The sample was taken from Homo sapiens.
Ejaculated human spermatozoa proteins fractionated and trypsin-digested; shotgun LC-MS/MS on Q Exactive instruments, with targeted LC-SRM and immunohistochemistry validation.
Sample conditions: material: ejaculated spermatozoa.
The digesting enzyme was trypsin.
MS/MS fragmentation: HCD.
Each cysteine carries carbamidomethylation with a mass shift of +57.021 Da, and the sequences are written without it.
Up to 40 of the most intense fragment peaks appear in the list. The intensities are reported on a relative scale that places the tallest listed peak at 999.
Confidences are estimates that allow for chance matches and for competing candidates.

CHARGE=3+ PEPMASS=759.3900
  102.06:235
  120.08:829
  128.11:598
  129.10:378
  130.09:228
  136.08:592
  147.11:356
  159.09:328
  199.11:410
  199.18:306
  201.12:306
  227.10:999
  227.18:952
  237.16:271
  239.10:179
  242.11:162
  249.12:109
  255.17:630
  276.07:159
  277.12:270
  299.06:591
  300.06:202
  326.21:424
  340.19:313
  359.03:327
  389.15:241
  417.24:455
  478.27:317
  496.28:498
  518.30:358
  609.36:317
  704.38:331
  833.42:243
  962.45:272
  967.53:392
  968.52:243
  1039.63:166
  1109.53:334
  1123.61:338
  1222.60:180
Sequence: [+42.0106]-IVASTLSNPELFEEWTGNVK
How sure: confident
Not ruled out: none
Calculated mass: 2275.1372 Da; Source protein: Aspartate aminotransferase, cytoplasmic (GOT1, P17174); Protein positions: 306-325; Taxon: Homo sapiens; Order taken from the database: I1-V2, S4-E10, G17-V19
Interpreted peaks:
- 227.10: int(PE)
- 227.18: a2
- 120.08: immonium F
- 255.17: b2
- 128.11: a1
- 496.28: b5-H2O
- 417.24: y4
- 326.21: b3
- 199.11: int(PE-CO)
- 129.10: y1-H2O
- 518.30: y5
- 147.11: y1
- 1109.53: y9
- 704.38: y6
- 159.09: immonium W
- 609.36: b6-H2O
- 340.19: int(PEL)
- 201.12: int(LS)
- 962.45: y8
- 237.16: b2-H2O
- 277.12: int(FE)
- 833.42: y7
- 102.06: immonium E
- 130.09: y1-NH3
- 1222.60: y10
- 249.12: int(FE-CO)